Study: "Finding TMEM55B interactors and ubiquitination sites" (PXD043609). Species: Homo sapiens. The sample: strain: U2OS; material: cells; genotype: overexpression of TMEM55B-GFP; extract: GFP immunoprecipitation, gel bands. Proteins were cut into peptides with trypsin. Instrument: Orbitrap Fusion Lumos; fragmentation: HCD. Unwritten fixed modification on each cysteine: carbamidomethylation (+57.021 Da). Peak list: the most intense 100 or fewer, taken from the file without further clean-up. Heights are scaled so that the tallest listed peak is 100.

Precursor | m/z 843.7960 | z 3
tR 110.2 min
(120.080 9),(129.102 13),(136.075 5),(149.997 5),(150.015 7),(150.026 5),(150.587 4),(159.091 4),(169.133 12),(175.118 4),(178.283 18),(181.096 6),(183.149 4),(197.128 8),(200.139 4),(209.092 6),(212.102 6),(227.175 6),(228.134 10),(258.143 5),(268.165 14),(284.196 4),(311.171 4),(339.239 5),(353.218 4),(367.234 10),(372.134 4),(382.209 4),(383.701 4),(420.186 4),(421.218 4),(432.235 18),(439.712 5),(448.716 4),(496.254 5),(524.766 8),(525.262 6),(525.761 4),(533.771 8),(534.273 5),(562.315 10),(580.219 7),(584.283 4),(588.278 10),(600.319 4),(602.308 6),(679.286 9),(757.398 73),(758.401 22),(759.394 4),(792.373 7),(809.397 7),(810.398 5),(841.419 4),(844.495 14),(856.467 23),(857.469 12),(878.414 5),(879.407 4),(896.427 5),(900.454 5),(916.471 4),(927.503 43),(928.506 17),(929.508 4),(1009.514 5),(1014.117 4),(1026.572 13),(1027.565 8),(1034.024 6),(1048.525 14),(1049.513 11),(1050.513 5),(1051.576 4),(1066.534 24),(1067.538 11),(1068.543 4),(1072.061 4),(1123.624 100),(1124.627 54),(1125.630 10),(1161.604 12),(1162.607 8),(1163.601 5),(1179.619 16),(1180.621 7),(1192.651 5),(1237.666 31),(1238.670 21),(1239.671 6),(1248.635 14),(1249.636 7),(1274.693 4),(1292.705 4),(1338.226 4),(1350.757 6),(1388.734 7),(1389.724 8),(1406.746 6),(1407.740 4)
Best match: QPPGGCVLSLGLLNPVAVPLDWAR
Est. probability: 0.99
Molecular formula: C115H185N31O31S
Intensity explained: 77%
Backbone bonds with an ion: 13 of 23
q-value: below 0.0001
Protein match: Neurogenic locus notch homolog protein 3 (NOTCH3, Q9UM47)
Fragment ions:
mz,ion
159.091,imm W
169.133,PV-CO internal
175.118,y(1)
197.128,PV internal
200.139,LN-CO internal
209.092,b(2)-NH3
212.102,NP internal
227.175,LL internal
228.134,LN internal
258.143,SLG internal
268.165,PVA internal
284.196,LGL internal
311.171,NPV internal
367.234,PVAV internal
372.134,PGGC internal
382.209,NPVA internal
420.186,b(5)-NH3
432.235,y(3)
562.315,y(10)++
580.219,b(6)-NH3
584.283,PGGCVL internal
679.286,b(7)-NH3
757.398,y(6)
758.401,y(6) 13C
792.373,b(8)-NH3
809.397,b(8)
810.398,b(8) 13C
856.467,y(7)
857.469,y(7) 13C
878.414,b(9)-H2O
879.407,b(9)-NH3
896.427,b(9)
927.503,y(8)
928.506,y(8) 13C
929.508,y(8) 13C2
1009.514,b(10)
1026.572,y(9)
1048.525,b(11)-H2O
1049.513,b(11)-NH3
1050.513,b(11)-NH3 13C
1066.534,b(11)
1067.538,b(11) 13C
1068.543,b(11) 13C2
1123.624,y(10)
1124.627,y(10) 13C
1125.630,y(10) 13C2
1161.604,b(12)-H2O
1162.607,b(12)-H2O 13C
1163.601,b(12)-H2O 13C2
1179.619,b(12)
1180.621,b(12) 13C
1192.651,y(23)-NH3++
1237.666,y(11)
1238.670,y(11) 13C
1239.671,y(11) 13C2
1274.693,b(13)-H2O
1292.705,b(13)
1350.757,y(12)
1388.734,b(14)-H2O
1389.724,b(14)-NH3
1406.746,b(14)
1407.740,b(14) 13C